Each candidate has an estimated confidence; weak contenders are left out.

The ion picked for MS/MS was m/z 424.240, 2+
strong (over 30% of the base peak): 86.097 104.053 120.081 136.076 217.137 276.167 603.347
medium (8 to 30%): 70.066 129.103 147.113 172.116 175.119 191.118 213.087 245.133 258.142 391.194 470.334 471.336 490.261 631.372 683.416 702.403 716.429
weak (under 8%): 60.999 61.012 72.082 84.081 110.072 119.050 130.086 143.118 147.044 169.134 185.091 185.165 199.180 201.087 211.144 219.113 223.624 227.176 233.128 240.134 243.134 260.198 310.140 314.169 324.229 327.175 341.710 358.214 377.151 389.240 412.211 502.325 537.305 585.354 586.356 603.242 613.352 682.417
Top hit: MLLVDTR 99%
Modifications: none
Explained intensity: 53%
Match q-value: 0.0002
Protein: Glutamate synthase [NADH] (SMACR_02431, A0A8S8ZNE8)
Location: 457-463
Measured neutral mass: 846.465 Da
Peaks accounted for:
ion	m/z
y2	276.17
a2	217.14
y5	603.35
imm. L/I	86.10
imm. M	104.05
b2	245.13
y4	490.26
y3	391.19
y6	716.43
y1	175.12
int. LL	227.18
imm. V	72.08
int. LL-CO	199.18
b3	358.21

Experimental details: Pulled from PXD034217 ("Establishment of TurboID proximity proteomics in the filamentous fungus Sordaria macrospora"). The sample comes from Sordaria macrospora. Protease: trypsin. Source instrument: Q Exactive HF. Multiply charged fragments may be listed at their singly charged m/z, since the data were charge-deconvoluted.